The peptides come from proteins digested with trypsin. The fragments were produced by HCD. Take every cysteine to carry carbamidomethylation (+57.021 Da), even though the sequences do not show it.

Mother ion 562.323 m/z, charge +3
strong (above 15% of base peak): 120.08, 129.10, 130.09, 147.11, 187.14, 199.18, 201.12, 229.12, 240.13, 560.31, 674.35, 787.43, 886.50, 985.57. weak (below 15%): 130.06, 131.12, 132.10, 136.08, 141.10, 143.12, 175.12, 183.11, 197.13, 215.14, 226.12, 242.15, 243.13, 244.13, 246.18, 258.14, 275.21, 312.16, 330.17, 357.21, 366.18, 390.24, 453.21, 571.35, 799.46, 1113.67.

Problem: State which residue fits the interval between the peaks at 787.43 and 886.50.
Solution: The match is valine (V): gap 99.07, residue mass 99.07.

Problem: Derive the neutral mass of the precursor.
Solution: M = (m/z − 1.00728) × 3 = 1683.947 Da.

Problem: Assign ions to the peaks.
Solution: a2+ = 201.12, y1-H2O+ = 129.10, int. LT-CO = 187.14, int. EK-H2O = 240.13, b2+ = 229.12, y8+ = 886.50, y6+ = 674.35, y1+ = 147.11, y1-NH3+ = 130.09, y9+ = 985.57, y7+ = 787.43, y5+ = 560.31, int. LT = 215.14, int. IE = 243.13, y3-H2O+ = 357.21, int. EK = 258.14, y2+ = 246.18, int. LT-H2O = 197.13, b7+ = 799.46, b3+ = 330.17, b3-H2O+ = 312.16, y10+ = 1113.67

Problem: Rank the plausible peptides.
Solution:
* DLTIEKVVINGQEVK: 0.99

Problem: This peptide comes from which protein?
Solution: Leukotriene A-4 hydrolase (LTA4H, P09960), residues 59 to 73.

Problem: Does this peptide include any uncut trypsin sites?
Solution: Missed after K6; count 1.

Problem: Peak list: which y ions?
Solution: y1, y2, y5, y6, y7, y8, y9 and y10.